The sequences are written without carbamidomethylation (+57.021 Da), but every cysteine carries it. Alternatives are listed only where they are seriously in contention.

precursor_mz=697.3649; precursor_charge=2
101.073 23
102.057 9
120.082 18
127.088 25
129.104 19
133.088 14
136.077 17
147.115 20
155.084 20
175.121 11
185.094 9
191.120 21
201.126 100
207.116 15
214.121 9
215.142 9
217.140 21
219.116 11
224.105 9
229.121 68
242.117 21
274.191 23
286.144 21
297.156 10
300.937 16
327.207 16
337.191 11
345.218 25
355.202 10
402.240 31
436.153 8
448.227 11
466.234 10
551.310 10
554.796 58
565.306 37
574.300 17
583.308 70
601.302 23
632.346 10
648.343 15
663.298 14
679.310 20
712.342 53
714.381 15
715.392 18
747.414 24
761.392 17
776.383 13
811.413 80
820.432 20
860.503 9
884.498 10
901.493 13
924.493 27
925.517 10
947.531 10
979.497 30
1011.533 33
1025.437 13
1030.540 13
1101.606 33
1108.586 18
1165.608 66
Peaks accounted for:
- 102.057: imm E
- 127.088: int. GP-CO
- 129.104: y1-H2O
- 136.077: imm Y
- 147.115: y1
- 155.084: int. GP
- 185.094: int. PS
- 201.126: a2
- 224.105: int. GPS-H2O
- 229.121: b2
- 242.117: int. GPS
- 286.144: b3
- 327.207: y3-H2O
- 345.218: y3
- 355.202: int. GPSL
- 402.240: y4
- 554.796: y10++
- 565.306: y5
- 574.300: y11-H2O++
- 648.343: y6-CH4SO
- 712.342: y6
- 747.414: y7-CH4SO
- 811.413: y7
- 860.503: y8-CH4SO
- 924.493: y8
- 947.531: y9-CH4SO
- 1011.533: y9
- 1101.606: y11-CH4SO
- 1108.586: y10
- 1165.608: y11
Top candidate: VEGPSLVM(+15.99)YGPTK (confident, 99%)
Chemical formula: C62H100N14O20S; Calculated monoisotopic mass: 1392.6959 Da; Precursor error: +13.9 ppm; Intensity explained: 62%; Measured neutral mass: 1392.715 Da; Residues whose order the peaks leave open: V1-E2, P11-T12

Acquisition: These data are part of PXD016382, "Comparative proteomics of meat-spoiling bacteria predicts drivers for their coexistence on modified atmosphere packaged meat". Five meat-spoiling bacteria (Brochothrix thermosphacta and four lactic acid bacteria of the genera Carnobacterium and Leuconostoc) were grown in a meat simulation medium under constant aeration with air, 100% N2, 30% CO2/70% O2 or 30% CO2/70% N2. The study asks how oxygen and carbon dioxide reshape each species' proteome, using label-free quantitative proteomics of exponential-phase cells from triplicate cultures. Sample details: material: bacterial cells; medium: meat simulation medium; time: exponential growth phase. The sample was digested using trypsin. Setup: Q Exactive HF-X, HCD.